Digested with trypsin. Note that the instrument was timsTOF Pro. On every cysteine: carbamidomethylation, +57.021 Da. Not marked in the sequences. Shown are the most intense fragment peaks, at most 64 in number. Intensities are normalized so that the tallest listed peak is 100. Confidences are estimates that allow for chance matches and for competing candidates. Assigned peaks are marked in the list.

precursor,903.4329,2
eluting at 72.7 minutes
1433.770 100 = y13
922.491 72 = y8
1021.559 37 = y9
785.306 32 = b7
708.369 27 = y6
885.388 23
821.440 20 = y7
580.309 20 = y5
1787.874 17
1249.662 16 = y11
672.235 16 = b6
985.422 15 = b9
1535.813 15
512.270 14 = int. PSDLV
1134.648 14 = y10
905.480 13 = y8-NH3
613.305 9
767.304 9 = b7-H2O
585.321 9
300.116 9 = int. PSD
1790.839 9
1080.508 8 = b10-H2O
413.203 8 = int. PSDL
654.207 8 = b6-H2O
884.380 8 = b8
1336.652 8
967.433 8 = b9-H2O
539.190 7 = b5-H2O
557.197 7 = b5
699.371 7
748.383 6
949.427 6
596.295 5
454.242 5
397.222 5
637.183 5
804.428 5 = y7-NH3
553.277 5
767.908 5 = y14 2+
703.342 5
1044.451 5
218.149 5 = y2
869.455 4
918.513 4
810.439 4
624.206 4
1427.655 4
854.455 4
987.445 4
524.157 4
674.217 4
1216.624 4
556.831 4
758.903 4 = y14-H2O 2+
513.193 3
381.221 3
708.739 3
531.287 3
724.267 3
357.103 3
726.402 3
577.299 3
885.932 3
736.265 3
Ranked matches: {"CQ[-17.0265]TPSDLVTLQQAYAK": "highly likely, 90%"}
Mods: ammonia loss on Q2; Chemical formula: C78H124N20O27S; Precursor error: -8.5 ppm; Share of listed intensity explained: 69%; Bonds covered: 10 of 15; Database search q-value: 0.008; Neutral mass: 1804.851 Da